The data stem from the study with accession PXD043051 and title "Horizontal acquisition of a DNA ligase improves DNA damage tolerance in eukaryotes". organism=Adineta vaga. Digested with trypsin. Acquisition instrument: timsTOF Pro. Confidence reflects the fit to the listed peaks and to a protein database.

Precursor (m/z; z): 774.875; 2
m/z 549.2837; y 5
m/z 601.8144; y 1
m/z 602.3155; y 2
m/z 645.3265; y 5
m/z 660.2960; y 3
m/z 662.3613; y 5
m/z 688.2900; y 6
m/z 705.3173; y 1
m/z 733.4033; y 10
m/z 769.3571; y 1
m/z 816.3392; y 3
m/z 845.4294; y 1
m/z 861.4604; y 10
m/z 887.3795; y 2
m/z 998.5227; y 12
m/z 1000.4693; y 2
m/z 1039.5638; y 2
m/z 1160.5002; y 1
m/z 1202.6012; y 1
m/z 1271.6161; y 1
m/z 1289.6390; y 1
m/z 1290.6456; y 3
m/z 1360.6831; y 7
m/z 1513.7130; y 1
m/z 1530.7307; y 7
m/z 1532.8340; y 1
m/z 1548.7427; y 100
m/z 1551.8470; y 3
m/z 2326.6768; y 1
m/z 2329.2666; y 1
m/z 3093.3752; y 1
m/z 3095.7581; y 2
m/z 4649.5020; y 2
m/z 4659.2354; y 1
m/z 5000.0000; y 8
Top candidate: GMASGFHQALC[+57.0215]LTR, 99%
Chemical formula: C65H105N21O19S2
Observed mass: 1547.735 Da
Order taken from the database: G1-M2, G5-F6, L12-R14
Assigned peaks:
- parent, 1548.7427
- y8, 998.5227
- y7, 861.4604
- y6, 733.4033
- y12, 1360.6831
- b7, 688.2900
- y11^2+, 645.3265
- y4, 549.2837
- y5, 662.3613
- a7, 660.2960
- b8, 816.3392
- b9, 887.3795
- b10, 1000.4693
- y10, 1202.6012
- y11, 1289.6390
- y10^2+, 601.8144
- b11, 1160.5002